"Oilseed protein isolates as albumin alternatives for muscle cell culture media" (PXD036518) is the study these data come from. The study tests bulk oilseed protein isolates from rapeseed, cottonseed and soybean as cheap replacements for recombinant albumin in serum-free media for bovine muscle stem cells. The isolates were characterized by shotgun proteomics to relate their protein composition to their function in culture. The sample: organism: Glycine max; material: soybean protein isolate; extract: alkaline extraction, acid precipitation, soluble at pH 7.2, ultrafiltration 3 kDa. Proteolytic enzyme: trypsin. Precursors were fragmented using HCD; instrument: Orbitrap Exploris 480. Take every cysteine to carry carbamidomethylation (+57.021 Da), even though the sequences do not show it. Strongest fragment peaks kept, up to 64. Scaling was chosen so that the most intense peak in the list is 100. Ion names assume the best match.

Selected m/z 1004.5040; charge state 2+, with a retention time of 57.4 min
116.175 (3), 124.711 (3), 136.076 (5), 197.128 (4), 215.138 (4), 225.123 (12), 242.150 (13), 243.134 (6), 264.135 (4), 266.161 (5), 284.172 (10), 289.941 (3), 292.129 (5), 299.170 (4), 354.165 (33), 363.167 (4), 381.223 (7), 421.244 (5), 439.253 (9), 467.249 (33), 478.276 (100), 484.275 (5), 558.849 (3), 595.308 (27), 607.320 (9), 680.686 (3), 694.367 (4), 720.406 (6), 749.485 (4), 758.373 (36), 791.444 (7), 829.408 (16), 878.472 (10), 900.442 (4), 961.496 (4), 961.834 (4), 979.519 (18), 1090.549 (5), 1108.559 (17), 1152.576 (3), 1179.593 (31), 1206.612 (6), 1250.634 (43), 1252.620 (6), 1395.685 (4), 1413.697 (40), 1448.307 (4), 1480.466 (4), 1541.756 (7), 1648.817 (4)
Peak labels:
| m/z | ion |
|---|---|
| 136.076 | Imm-Y |
| 197.128 | a2 |
| 215.138 | internal LE-CO |
| 225.123 | b2 |
| 242.150 | internal LQ |
| 243.134 | internal LE |
| 264.135 | internal QY-CO |
| 266.161 | y2-H2O |
| 284.172 | y2 |
| 292.129 | internal QY |
| 354.165 | b3 |
| 363.167 | internal QYA |
| 381.223 | y3 |
| 439.253 | a4 |
| 467.249 | b4 |
| 478.276 | y4 |
| 484.275 | internal LELQ |
| 595.308 | b5 |
| 607.320 | y5 |
| 720.406 | y6 |
| 758.373 | b6 |
| 791.444 | y7 |
| 829.408 | b7 |
| 878.472 | y8 |
| 900.442 | b8 |
| 979.519 | y9 |
| 1090.549 | y10-H2O |
| 1108.559 | y10 |
| 1179.593 | y11 |
| 1250.634 | y12 |
| 1395.685 | y13-H2O |
| 1413.697 | y13 |
| 1541.756 | y14 |
Proposed sequence: [Gln->pyro-Glu]-QLELQYAAETSALEPPHK, probability 99%
PTMs: cyclisation to pyroglutamate on the N-terminus; Theoretical neutral mass: 2006.9949 Da; Precursor error: -0.7 ppm; Matched intensity: 89%; Backbone bonds with an ion: 15 of 17; Precursor neutral mass: 2006.993 Da; Residues whose order the peaks leave open: Q1-L2, H17-K18